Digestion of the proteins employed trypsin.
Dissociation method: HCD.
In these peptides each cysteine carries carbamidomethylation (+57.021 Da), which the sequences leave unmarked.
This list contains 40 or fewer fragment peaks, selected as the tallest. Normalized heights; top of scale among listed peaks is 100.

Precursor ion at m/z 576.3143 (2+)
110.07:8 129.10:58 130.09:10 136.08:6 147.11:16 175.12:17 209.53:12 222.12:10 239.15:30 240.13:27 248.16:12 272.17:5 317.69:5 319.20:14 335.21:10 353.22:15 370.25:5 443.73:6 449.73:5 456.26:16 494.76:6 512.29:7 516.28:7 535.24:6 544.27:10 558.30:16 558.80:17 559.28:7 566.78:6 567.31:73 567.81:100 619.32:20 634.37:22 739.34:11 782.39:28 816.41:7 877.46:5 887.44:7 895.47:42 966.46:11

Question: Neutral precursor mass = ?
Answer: From (m/z − 1.00728) × 2 we get 1150.614 Da.

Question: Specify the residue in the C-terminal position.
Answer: That is lysine (K).

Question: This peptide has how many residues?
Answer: Peptide length = 9 residues.

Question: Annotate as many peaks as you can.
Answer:
ion	m/z
y1 +K	147.11
y2 +T	248.16
y3 +A	319.20
y4 +H	456.26
y5 +Y	619.32
y6 +Y	782.39
y7 +L	895.47
y8^2 +K	512.29
b3 +QKL	370.25
y1-H2O	129.10
y1-NH3	130.09
y7-H2O	877.46
b2-H2O	239.15
b2-NH3	240.13
b3-NH3	353.22
b4-NH3	516.28
b6-NH3	816.41
b7-NH3	887.44
b7-H2O^2	443.73
prec-H2O^2	567.31
prec-NH3^2	567.81
H immonium	110.07
Y immonium	136.08

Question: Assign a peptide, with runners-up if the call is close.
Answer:
1. QKLYYHATK | 99%

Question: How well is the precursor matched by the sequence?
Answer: By calculation the m/z is 576.3140, which means an error of +0.5 ppm.

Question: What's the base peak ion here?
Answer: That peak, m/z 567.81, is prec-NH3^2: the whole peptide after loss of ammonia.

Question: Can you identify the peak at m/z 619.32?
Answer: The peak at m/z 619.32 is y5: the last 5 residues (YHATK), charge 1+.

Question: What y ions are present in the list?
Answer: y1, y2, y3, y4, y5, y6, y7 and y8.